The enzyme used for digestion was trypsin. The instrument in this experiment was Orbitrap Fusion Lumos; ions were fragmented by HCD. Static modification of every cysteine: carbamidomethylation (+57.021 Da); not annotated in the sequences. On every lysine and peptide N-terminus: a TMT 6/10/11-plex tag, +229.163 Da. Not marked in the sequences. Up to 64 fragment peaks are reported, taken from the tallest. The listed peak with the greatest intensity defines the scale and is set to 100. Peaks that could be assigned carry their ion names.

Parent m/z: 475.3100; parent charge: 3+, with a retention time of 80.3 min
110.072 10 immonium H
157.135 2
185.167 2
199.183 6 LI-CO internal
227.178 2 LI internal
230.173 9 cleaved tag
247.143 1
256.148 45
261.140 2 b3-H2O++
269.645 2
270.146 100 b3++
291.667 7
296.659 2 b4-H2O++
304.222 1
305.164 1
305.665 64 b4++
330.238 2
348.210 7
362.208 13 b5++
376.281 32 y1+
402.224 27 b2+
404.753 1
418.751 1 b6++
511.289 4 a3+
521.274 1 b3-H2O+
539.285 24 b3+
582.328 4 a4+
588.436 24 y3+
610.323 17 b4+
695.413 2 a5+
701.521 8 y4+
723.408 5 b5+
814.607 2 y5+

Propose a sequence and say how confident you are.
- GDHALILVK - almost certain

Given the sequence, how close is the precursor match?
With a calculated m/z of 475.3061, the error comes to +8.2 ppm.

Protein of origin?
Ig domain protein (Dhaf_4481, B8FWI4), residues 274 to 282.